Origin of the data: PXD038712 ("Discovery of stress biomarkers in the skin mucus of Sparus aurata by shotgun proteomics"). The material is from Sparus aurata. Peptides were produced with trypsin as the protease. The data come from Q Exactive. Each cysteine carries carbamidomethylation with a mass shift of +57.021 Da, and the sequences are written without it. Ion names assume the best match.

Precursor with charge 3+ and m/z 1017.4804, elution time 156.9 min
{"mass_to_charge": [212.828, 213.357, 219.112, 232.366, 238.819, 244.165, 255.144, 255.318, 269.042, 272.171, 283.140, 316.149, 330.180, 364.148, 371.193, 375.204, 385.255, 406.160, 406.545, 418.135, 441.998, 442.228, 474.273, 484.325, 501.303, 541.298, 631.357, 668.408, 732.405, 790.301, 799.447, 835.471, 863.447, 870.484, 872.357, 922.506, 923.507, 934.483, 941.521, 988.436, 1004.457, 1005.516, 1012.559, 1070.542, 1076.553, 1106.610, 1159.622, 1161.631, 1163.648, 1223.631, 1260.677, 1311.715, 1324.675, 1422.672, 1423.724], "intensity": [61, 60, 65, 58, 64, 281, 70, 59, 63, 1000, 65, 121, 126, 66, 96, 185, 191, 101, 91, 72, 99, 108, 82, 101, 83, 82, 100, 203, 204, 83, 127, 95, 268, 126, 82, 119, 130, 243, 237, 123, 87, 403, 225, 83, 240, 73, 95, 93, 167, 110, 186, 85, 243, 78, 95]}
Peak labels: 272.171 is y2, 385.255 is y3, 484.325 is y4, 631.357 is y5, 732.405 is y6, 863.447 is y7, 934.483 is y8, 1005.516 is y9, 1076.553 is y10, 1223.631 is y11, 1324.675 is y12, 1423.724 is y13, 316.149 is b3, 790.301 is b8, 988.436 is b10, 255.144 is y2-NH3, 668.408 is y6-CH4SO, 799.447 is y7-CH4SO, 870.484 is y8-CH4SO, 941.521 is y9-CH4SO, 1012.559 is y10-CH4SO, 1159.622 is y11-CH4SO, 1260.677 is y12-CH4SO, 219.112 is int. FA, 364.148 is int. SFE, 406.160 is int. FEE, 418.135 is int. MDGN
Best candidate: SLDMDGNGVVSFEEFVTFAAAMTM(ox)VLPR 99%
Elemental formula: C134H208N32O43S3 | Monoisotopic mass: 3049.4235 Da | Explained intensity: 65% | Bonds covered: 15 of 27 | Source protein: EF-hand domain-containing protein (A0A671W847) | Protein's organism: Sparus aurata | Precursor neutral mass: 3049.419 Da
Apparently also in the isolation window: GLVDGVTEADLVEALQEFGAISYVVVMPK [z=3] - 244.165 is y2, 375.204 is y3, 442.228 is b5, 474.273 is y4, 541.298 is b6, 835.471 is y7, 922.506 is y8, 1163.648 is y11